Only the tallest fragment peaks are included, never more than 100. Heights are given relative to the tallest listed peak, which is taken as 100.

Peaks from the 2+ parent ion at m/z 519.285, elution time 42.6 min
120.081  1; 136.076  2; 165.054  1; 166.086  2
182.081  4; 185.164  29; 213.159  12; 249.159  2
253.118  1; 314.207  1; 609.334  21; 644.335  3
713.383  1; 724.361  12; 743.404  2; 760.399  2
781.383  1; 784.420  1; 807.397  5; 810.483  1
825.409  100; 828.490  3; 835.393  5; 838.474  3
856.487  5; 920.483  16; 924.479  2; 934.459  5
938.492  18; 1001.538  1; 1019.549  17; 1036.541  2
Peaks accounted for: 136.076 = immonium Y, 182.081 = y1+, 185.164 = a2+, 213.159 = b2+, 314.207 = b3+, 609.334 = y5+, 724.361 = y6+, 743.404 = b7+, 807.397 = y7-H2O+, 825.409 = y7+, 828.490 = a8+, 838.474 = b8-H2O+, 856.487 = b8+, 920.483 = y8-H2O+, 938.492 = y8+
Proposed peptide: VLTDTRGLY
Certainty: 0.99
PTMs: none; Elemental formula: C46H76N12O15; Calculated mass: 1036.5553 Da; Share of listed intensity explained: 83%; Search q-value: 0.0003; Species: Homo sapiens; Measured neutral mass: 1036.555 Da; Order taken from the database: T5-G7

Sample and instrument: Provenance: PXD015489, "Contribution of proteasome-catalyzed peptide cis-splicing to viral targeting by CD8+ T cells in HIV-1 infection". The specimen is from Homo sapiens. Sample details: strain: C8166; material: T cell line cells; treatment: HIV-1 IIIB infection; extract: HLA class I-bound peptides (W6/32 immunoprecipitation). Prep note: protease digestion skipped. Instrument | Orbitrap Fusion Lumos.